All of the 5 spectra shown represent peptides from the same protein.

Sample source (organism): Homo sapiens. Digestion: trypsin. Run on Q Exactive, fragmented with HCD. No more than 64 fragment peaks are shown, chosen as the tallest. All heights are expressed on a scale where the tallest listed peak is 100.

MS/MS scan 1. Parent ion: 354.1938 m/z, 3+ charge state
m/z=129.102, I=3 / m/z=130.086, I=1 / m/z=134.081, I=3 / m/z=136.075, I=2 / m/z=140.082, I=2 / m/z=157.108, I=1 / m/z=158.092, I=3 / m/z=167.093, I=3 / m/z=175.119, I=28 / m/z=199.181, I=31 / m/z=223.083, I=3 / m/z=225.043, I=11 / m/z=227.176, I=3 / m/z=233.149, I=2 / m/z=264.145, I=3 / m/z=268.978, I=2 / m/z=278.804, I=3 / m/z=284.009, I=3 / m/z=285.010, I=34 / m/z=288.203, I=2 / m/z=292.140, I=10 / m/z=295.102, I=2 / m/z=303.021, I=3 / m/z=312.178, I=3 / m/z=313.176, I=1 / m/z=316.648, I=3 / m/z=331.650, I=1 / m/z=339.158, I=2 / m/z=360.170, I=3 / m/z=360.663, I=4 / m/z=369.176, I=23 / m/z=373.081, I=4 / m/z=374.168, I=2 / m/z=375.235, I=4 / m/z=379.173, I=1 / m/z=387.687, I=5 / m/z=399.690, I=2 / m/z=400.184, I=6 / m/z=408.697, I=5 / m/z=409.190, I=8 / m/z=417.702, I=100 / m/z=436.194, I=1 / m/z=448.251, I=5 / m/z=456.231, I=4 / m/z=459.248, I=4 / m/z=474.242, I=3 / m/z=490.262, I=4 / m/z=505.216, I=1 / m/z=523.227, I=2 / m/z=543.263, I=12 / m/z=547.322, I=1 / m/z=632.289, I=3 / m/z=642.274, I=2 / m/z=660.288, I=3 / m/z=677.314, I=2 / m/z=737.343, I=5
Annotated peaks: 417.702 = y7²⁺ | 199.181 = a2 | 175.119 = y1 | 369.176 = y6²⁺ | 543.263 = y5 | 292.140 = int. PH(cam) | 409.190 = y7-NH3²⁺ | 408.697 = y7-H2O²⁺ | 737.343 = y6 | 360.663 = y6-NH3²⁺ | 456.231 = y4 | 312.178 = y2 | 474.242 = y8²⁺ | 264.145 = int. PH(cam)-CO | 227.176 = b2 | 158.092 = y1-NH3 | 360.170 = y6-H2O²⁺ | 278.804 = y7³⁺ | 660.288 = int. PH(cam)SGSH | 523.227 = int. PH(cam)SGS | 379.173 = int. PH(cam)S | 436.194 = int. PH(cam)SG | 157.108 = y1-H2O
Candidate peptides:
1) LIPH(cam)SGSHR | probable, 90%

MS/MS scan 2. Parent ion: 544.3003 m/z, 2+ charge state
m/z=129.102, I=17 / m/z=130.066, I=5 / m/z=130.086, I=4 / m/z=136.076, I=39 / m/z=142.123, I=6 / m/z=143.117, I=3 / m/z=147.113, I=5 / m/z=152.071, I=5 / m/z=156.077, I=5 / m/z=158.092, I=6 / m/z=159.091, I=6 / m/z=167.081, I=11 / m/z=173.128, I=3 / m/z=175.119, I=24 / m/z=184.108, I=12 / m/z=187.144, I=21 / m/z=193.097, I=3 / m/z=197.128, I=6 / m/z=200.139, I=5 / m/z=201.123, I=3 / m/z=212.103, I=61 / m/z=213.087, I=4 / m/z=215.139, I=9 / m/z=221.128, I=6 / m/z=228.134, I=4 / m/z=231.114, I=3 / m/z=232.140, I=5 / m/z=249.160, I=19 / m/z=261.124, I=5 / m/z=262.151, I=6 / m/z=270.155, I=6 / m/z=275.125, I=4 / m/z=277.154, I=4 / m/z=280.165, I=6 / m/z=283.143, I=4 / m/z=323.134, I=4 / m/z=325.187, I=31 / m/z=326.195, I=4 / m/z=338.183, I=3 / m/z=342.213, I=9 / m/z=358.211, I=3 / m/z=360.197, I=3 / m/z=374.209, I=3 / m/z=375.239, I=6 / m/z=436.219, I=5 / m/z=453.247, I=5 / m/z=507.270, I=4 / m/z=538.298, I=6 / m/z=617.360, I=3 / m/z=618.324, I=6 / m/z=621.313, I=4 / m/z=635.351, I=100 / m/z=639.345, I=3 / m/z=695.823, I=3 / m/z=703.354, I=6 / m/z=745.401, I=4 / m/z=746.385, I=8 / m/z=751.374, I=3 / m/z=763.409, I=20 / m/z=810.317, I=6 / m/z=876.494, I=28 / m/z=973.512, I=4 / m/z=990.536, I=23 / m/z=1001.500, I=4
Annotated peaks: 635.351 = y5 | 212.103 = b2 | 136.076 = immonium Y | 325.187 = b3 | 876.494 = y7 | 175.119 = y1 | 990.536 = y8 | 763.409 = y6 | 249.160 = int. YL-CO | 184.108 = a2 | 746.385 = y6-NH3 | 538.298 = y4 | 618.324 = y5-NH3 | 262.151 = y2 | 158.092 = y1-NH3 | 375.239 = y3 | 436.219 = b4-NH3 | 453.247 = b4 | 200.139 = int. NL-CO | 261.124 = int. PY | 277.154 = int. YL | 745.401 = y6-H2O | 228.134 = int. NL | 973.512 = y8-NH3 | 201.123 = int. LS | 358.211 = y3-NH3 | 374.209 = int. PYL | 173.128 = int. LS-CO
Candidate peptides:
1) PNLQPYLSR | secure, 99%

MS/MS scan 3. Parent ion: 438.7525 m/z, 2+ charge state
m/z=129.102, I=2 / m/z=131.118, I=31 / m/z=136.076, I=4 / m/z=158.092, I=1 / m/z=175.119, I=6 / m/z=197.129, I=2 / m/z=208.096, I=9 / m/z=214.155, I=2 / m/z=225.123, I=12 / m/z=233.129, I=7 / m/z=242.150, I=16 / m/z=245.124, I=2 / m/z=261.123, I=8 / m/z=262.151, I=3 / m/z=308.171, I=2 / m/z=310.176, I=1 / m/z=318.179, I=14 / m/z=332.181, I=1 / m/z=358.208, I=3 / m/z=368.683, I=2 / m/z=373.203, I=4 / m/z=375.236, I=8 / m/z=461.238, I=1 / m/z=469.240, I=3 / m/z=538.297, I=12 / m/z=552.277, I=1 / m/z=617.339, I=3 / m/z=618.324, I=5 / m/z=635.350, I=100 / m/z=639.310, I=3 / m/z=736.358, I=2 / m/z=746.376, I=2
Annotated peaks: 635.350 = y5 | 242.150 = b2 | 318.179 = y5²⁺ | 225.123 = b2-NH3 | 538.297 = y4 | 375.236 = y3 | 261.123 = int. PY | 233.129 = int. PY-CO | 175.119 = y1 | 618.324 = y5-NH3 | 373.203 = y6-H2O²⁺ | 136.076 = immonium Y | 262.151 = y2 | 617.339 = y5-H2O | 358.208 = y3-NH3 | 746.376 = y6-NH3 | 214.155 = a2 | 245.124 = y2-NH3 | 158.092 = y1-NH3 | 461.238 = int. PYLS
Candidate peptides:
1) LQPYLSR | secure, 99%

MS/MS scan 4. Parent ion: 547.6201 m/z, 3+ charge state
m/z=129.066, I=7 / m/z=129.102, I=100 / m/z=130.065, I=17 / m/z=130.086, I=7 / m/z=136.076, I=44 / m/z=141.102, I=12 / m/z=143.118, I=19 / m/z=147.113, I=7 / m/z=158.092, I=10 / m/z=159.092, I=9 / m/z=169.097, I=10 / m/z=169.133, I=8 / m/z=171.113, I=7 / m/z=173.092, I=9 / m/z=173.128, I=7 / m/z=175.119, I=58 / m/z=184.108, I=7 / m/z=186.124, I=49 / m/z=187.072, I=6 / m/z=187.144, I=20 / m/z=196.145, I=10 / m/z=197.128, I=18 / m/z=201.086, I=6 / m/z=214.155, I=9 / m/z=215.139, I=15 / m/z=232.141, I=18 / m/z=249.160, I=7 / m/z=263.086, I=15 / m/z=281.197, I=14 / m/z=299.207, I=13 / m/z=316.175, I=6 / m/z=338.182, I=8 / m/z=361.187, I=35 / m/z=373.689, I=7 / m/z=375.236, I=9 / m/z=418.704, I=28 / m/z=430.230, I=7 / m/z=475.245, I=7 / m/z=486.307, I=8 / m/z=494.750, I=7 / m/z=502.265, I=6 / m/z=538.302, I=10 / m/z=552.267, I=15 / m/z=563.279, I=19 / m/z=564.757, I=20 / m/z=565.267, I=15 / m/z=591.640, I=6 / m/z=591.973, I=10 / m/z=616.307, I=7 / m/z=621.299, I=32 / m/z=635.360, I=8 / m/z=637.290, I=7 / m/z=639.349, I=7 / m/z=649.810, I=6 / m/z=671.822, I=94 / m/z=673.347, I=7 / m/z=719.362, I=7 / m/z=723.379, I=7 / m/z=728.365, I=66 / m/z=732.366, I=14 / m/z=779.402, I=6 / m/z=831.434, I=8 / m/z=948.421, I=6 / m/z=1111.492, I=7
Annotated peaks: 671.822 = y11²⁺ | 728.365 = y12²⁺ | 175.119 = y1 | 186.124 = b2 | 136.076 = immonium Y | 361.187 = y3 | 621.299 = y10²⁺ | 418.704 = y7²⁺ | 564.757 = y9²⁺ | 187.144 = int. IT-CO | 197.128 = int. IT-H2O | 232.141 = y2 | 565.267 = y5 | 215.139 = int. IT | 281.197 = b3-H2O | 299.207 = b3 | 141.102 = b3-H2O²⁺ | 158.092 = y1-NH3 | 169.097 = b2-NH3 | 719.362 = y12-H2O²⁺ | 187.072 = int. Q(deam)G | 948.421 = y8-NH3
Candidate peptides:
1) GKITLYEDRGFQ(deam)GR | probable, 95%

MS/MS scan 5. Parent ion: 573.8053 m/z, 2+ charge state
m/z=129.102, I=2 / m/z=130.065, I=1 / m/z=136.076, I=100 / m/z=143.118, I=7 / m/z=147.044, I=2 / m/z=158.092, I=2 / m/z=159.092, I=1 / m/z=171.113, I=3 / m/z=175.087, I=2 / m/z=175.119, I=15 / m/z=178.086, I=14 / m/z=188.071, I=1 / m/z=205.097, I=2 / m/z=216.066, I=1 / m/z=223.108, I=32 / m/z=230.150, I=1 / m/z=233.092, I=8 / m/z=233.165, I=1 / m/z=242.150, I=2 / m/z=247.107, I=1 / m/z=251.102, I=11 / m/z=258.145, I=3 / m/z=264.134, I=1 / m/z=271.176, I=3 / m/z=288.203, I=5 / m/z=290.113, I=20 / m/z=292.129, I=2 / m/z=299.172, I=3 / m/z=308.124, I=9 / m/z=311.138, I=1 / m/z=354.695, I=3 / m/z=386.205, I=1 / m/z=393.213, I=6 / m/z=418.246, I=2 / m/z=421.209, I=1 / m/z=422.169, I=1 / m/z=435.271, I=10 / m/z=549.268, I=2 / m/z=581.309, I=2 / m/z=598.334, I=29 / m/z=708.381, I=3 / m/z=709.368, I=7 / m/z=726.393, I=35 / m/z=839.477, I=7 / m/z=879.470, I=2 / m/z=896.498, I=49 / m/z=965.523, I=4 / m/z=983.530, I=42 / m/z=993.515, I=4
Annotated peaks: 136.076 = immonium Y | 896.498 = y7 | 983.530 = y8 | 726.393 = y5 | 223.108 = a2 | 598.334 = y4 | 290.113 = b3-H2O | 175.119 = y1 | 251.102 = b2 | 435.271 = y3 | 308.124 = b3 | 233.092 = b2-H2O | 709.368 = y5-NH3 | 839.477 = y6 | 143.118 = int. GL-CO | 393.213 = a4 | 288.203 = y2 | 965.523 = y8-H2O | 271.176 = y2-NH3 | 171.113 = int. GL | 299.172 = int. GLQ | 258.145 = int. SGL | 581.309 = y4-NH3 | 418.246 = y3-NH3 | 242.150 = int. LQ | 879.470 = y7-NH3 | 292.129 = int. QY | 158.092 = y1-NH3 | 549.268 = b5 | 421.209 = b4 | 311.138 = int. YF | 386.205 = int. SGLQ | 264.134 = int. QY-CO
Candidate peptides:
1) YSGLQYFLR | secure, 99%

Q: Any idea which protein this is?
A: Gamma-crystallin D (CRYGD, P07320).

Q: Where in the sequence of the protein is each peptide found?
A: GKITLYEDRGFQGR (2-15), PNLQPYLSR (24-32), LQPYLSR (26-32), YSGLQYFLR (51-59), LIPHSGSHR (81-89).

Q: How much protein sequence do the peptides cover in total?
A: 41 of the 174 residues, or 24%.